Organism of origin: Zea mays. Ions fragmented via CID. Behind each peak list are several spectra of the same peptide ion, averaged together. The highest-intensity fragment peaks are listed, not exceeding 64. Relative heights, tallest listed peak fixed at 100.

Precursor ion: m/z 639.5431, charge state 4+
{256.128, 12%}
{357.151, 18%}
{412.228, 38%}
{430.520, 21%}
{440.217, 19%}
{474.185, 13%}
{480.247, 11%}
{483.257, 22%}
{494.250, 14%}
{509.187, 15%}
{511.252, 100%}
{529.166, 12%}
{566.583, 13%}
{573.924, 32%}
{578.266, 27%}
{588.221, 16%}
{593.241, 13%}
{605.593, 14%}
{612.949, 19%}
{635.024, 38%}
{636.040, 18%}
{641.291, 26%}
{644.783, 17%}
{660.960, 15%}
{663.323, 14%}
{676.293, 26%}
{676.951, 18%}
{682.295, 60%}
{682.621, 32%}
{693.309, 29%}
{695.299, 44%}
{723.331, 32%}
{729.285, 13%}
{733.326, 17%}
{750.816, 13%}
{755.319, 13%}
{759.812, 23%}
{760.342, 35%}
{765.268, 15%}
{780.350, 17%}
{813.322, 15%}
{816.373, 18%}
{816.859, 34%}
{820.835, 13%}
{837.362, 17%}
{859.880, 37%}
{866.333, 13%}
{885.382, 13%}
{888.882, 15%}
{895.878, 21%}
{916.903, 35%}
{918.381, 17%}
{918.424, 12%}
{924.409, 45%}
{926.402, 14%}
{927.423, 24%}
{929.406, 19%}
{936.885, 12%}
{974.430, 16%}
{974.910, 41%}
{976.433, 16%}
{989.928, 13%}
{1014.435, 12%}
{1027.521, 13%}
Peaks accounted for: y5 578.266; y6 +D 693.309; y8 +SF 927.423; y11²⁺ +HSH 644.783; y12²⁺ +T 695.299; y13²⁺ +E 759.812; y14²⁺ +L 816.373; y15²⁺ +S 859.880; y17²⁺ +GG 916.903; y18²⁺ +D 974.430; y19³⁺ +P 682.295; b4 440.217; b5 +A 511.252; b5²⁺ 256.128; b7 +PD 723.331; b8 +G 780.350; b9 +G 837.362; b10 +S 924.409; y6-NH3 676.293; y13-H2O²⁺ 750.816; y19-NH3²⁺ 1014.435; a4 412.228; a5 483.257; precursor-H2O⁴⁺ 635.024; y19³⁺ 13C 682.621
Candidate: RGPEAPDGGSLETHSHSFDTSQSR
Certainty: secure, 99%
Molecular formula: C104H159N35O41 | Theoretical neutral mass: 2554.1433 Da | Intensity explained: 53%